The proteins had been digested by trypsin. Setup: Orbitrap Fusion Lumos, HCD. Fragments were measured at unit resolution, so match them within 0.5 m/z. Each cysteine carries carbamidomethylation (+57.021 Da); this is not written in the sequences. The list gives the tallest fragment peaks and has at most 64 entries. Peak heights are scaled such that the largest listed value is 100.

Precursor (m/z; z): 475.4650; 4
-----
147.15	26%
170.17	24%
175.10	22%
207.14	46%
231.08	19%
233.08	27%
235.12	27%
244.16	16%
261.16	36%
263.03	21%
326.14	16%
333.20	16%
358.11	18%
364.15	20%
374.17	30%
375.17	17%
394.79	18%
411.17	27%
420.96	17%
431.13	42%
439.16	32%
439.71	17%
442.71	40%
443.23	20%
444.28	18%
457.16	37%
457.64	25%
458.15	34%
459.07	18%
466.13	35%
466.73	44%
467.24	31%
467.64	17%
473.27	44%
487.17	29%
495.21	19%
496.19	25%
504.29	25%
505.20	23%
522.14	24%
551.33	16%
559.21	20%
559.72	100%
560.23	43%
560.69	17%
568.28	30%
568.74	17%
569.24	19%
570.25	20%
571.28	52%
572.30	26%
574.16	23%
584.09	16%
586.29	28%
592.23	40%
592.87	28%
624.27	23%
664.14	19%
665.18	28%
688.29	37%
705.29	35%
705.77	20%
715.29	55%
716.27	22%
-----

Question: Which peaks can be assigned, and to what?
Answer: 147.15 [y1 +K]; 664.14 [y5]; 439.71 [y7++ +TI]; 568.28 [y9++ +QE]; 665.18 [b5]; 487.17 [b4-H2O]; 233.08 [a2]; 261.16 [y2 or b2]; 504.29 [y8++ or y12+++]

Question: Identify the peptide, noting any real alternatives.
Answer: M(ox)LEDCVQETIHEHNK [firm, 99%]

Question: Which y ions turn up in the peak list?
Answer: y1, y5, y7 and y9.

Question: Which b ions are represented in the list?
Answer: b5.

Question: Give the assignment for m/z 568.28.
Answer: It is y9++ at m/z 568.28: the last 9 residues (QETIHEHNK), charge 2+.

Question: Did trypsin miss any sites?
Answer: Missed sites: 0.